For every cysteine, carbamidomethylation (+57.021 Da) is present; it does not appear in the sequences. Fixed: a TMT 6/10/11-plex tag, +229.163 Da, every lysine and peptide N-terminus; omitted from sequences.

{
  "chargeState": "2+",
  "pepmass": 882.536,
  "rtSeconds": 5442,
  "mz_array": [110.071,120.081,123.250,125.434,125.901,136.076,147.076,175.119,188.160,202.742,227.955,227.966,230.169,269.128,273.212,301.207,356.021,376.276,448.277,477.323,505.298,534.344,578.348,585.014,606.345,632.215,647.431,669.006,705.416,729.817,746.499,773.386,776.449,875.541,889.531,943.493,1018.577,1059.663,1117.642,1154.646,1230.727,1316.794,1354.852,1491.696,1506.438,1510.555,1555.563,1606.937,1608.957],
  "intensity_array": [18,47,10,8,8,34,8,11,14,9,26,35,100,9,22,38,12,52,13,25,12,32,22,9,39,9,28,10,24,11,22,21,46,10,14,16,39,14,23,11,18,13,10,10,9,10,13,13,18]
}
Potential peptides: {"AFGTVALEVLGTK": "99%"}
Mods: only the fixed ones
Chemical formula: C76[13C]8H140N16[15N]2O22
Share of listed intensity explained: 64%
Cleavages seen: 12 of 12
Protein: Titin (sls, Q9I7U4)
Protein positions: 3083-3095
Protein's organism: Drosophila melanogaster
Observed mass: 1763.057 Da
Specificity: one end was not made by the enzyme
Order taken from the database: none
Annotation: 376.276 (y1), 477.323 (y2), 534.344 (y3), 647.431 (y4), 746.499 (y5), 875.541 (y6), 1059.663 (y8), 1316.794 (y11), 301.207 (b1), 448.277 (b2), 505.298 (b3), 606.345 (b4), 705.416 (b5), 776.449 (b6), 889.531 (b7), 1018.577 (b8), 1117.642 (b9), 1230.727 (b10), 273.212 (a1), 578.348 (a4), 120.081 (Imm-F), 230.169 (whole tag)

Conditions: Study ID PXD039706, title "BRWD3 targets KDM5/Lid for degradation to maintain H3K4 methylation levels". Taxon: Drosophila melanogaster. Sample details: material: embryos; time: 18-24 h after egg laying; extract: anti-HA immunoprecipitation; mixed conditions: BRWD3-HA IP and Oregon-R control IP, 3 replicates each. The digest was prepared with trypsin. Fragment spectra were generated by HCD and measured on Orbitrap Fusion.